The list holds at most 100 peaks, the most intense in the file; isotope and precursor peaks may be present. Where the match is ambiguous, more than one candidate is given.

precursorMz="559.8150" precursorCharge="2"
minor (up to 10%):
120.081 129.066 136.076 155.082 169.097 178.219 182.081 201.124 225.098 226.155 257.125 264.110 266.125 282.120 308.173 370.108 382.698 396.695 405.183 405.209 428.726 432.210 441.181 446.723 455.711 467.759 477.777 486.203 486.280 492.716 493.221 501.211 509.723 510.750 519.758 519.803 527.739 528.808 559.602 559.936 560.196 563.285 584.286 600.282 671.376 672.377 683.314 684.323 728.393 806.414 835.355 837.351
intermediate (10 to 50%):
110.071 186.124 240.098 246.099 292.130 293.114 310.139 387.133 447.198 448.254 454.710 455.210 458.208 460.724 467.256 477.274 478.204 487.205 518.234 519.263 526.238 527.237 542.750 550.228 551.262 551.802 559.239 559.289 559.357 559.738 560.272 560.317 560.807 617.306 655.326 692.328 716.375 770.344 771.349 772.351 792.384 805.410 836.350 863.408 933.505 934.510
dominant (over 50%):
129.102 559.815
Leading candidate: GKKLEDGPKF
Assignment confidence: 0.99
Lower-ranked matches: n/a
PTMs: none; Molecular formula: C51H83N13O15; Matched intensity: 22%; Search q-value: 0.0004; Measured neutral mass: 1117.615 Da; Order not shown by the fragments: G1-K2, P8-K9
Annotation: 120.081 immonium F; 169.097 b2-17; 186.124 b2; 448.254 y4; 467.256 y8^2; 467.759 y8^2+i; 477.274 b9^2; 477.777 b9^2+i; 559.815 parent^2; 563.285 y5; 671.376 b6; 672.377 b6+i; 692.328 y6; 728.393 b7; 805.410 y7; 806.414 y7+i; 933.505 y8; 934.510 y8+i

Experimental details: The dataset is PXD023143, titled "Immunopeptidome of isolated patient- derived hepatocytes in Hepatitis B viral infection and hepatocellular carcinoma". Species of origin: Homo sapiens. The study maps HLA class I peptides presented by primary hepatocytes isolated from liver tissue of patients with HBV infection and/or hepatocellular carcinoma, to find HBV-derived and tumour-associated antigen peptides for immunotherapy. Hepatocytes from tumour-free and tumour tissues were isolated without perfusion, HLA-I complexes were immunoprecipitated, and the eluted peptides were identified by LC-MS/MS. Recorded for this sample: extract: HLA-I bound peptides (immunoprecipitation). There was no protease digestion in this experiment. These are HCD spectra acquired on Orbitrap Fusion Lumos.